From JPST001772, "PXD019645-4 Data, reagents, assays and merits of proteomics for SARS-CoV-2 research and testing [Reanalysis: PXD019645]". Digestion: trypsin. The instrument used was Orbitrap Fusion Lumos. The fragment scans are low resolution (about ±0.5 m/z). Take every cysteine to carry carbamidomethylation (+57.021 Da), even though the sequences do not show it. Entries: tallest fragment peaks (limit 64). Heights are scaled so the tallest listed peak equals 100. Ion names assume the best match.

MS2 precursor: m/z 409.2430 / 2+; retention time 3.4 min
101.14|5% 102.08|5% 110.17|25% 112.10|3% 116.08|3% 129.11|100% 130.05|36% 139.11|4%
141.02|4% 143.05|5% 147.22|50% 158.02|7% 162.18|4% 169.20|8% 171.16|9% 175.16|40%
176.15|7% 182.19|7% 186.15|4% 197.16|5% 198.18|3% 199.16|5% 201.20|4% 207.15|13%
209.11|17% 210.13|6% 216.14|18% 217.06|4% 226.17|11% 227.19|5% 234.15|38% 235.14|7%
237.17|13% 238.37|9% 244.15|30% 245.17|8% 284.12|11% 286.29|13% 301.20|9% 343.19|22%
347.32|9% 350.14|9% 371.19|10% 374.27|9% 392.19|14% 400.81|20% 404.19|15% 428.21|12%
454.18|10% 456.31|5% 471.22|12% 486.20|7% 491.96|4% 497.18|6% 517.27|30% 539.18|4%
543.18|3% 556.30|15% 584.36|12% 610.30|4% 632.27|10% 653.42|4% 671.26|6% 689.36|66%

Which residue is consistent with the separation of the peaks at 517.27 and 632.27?
Gap: 115.00 | Match: aspartate (D) | Residue mass: 115.03

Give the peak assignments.
147.22 [y1 +K] | 234.15 [y2 +S] | 347.32 [y3 +L] | 404.19 [y4 +G] | 517.27 [y5 +L] | 632.27 [y6 +D] | 689.36 [y7 +G] | 186.15 [b2 +KG] | 301.20 [b3 +D] | 471.22 [b5 +LG] | 584.36 [b6 +L] | 129.11 [y1-H2O] | 216.14 [y2-H2O] | 169.20 [b2-NH3] | 284.12 [b3-NH3] | 454.18 [b5-NH3] | 653.42 [b7-H2O] | 101.14 [a1] | 158.02 [a2] | 556.30 [a6]

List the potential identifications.
  KGDLGLSK - 0.99